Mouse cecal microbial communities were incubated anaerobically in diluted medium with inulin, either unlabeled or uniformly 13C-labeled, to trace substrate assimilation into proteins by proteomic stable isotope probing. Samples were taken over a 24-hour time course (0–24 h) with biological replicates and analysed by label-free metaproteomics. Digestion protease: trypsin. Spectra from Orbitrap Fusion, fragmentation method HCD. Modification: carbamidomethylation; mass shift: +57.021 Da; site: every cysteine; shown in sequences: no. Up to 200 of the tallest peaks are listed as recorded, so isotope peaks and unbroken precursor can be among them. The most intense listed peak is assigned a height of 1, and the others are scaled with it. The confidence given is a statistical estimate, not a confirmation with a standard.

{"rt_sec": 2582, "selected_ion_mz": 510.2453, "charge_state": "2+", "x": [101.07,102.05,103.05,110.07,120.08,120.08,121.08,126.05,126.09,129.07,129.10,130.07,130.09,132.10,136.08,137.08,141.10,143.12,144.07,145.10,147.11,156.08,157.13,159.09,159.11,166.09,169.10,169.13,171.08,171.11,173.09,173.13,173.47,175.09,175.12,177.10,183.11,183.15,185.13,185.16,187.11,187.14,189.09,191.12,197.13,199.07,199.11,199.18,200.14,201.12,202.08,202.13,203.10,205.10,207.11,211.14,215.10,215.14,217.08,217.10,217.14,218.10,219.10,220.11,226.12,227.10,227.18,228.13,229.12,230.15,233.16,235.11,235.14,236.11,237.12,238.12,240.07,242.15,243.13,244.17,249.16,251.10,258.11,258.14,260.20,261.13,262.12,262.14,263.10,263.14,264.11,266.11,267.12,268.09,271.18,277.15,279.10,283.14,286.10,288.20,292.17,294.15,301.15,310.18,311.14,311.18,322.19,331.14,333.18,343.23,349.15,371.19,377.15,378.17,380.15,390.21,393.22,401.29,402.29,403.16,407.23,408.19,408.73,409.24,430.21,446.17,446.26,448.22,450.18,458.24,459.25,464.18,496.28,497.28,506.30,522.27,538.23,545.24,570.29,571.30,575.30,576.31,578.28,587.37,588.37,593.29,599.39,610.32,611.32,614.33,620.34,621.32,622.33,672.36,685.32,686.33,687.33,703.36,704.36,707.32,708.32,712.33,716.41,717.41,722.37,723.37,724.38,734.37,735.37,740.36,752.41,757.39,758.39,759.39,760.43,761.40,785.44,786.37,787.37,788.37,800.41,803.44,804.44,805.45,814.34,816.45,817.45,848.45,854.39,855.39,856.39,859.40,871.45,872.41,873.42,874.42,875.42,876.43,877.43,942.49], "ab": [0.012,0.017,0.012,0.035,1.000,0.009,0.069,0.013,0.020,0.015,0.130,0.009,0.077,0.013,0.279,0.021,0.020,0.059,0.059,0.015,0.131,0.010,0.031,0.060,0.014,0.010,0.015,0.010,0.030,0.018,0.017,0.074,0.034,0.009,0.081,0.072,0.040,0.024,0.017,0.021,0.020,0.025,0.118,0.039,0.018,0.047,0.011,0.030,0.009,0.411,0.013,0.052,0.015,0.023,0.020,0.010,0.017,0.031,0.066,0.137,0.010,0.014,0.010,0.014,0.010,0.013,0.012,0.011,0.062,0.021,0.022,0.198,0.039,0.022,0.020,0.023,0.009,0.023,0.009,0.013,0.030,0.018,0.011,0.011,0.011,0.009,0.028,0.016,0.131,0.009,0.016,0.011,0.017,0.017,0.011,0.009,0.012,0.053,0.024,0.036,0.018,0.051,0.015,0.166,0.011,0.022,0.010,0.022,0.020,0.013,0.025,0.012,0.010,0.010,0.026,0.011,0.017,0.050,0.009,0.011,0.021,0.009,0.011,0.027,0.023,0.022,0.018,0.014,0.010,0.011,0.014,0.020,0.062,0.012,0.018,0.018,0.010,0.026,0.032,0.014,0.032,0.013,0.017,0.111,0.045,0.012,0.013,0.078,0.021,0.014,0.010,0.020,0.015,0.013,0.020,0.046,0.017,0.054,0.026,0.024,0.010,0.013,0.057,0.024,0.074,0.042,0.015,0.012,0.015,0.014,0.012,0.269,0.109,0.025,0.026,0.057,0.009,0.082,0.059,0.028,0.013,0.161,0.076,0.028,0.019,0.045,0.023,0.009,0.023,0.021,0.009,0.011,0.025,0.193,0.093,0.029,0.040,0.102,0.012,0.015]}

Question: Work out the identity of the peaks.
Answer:
120.08: immonium F
136.08: immonium Y
757.39: y6
235.11: a2
872.41: y7
310.18: y2
147.11: y1
263.10: b2
129.10: y1-H2O
758.39: y6 isotope
873.42: y7 isotope
610.32: y5
130.09: y1-NH3
121.08: immonium F isotope
496.28: y4
235.14: internal-VY-CO
874.42: y7 2nd isotope
262.12: internal-FN
409.24: y3
349.15: internal-FNS
759.39: y6 2nd isotope
331.14: internal-FNS-H2O
311.18: y2 isotope
236.11: a2 isotope
137.08: immonium Y isotope
611.32: y5 isotope
187.11: internal-SV
464.18: internal-DFNS
292.17: y2-H2O
264.11: b2 isotope
301.15: internal-NSV
169.10: internal-SV-H2O
740.36: y6-NH3
159.11: internal-SV-CO
448.22: internal-FNSV
202.08: internal-NS
593.29: y5-NH3
497.28: y4 isotope
377.15: internal-DFN
263.14: internal-VY

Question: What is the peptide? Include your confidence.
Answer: FDFNSVYK
Posterior probability: 0.99